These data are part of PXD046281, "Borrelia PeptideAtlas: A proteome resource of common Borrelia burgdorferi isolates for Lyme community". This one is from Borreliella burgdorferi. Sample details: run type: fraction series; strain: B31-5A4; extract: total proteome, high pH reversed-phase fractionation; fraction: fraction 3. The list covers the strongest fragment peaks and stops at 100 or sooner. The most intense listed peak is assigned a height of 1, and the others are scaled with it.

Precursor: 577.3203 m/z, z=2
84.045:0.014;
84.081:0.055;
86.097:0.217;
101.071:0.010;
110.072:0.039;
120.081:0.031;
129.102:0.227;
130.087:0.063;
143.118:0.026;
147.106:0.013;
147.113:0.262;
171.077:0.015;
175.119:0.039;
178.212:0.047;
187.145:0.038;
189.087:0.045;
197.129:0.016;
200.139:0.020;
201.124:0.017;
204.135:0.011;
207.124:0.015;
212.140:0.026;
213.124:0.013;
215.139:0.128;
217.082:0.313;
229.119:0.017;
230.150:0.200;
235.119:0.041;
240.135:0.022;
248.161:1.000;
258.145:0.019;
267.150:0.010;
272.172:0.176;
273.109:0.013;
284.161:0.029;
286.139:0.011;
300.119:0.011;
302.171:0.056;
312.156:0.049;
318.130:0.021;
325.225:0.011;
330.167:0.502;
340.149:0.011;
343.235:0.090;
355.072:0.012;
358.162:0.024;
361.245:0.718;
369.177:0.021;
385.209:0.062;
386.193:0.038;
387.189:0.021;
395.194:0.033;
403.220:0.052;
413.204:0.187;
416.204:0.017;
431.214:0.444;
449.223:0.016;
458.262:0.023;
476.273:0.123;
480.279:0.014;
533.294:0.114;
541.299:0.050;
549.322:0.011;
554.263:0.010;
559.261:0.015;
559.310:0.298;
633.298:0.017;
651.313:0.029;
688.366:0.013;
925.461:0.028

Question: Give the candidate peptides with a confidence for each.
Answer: [Glu->pyro-Glu]-EPSVVAIDITK - 0.90

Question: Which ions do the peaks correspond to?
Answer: a1 84.05, Imm-K-NH3 84.08, Imm-L/I 86.10, y1-H2O 129.10, y1-NH3 130.09, y1 147.11, int. IT-CO 187.15, int. IT-H2O 197.13, int. ID-CO 201.12, int. IT 215.14, int. ID 229.12, y2-H2O 230.15, y2 248.16, int. PSV 284.16, int. DIT-H2O 312.16, int. DIT 330.17, y3-H2O 343.24, y3 361.25, b4 395.19, y4-H2O 458.26, y4 476.27

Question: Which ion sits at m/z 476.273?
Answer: mz=476.273; ion=y4; description=the last 4 residues (DITK), charge 1+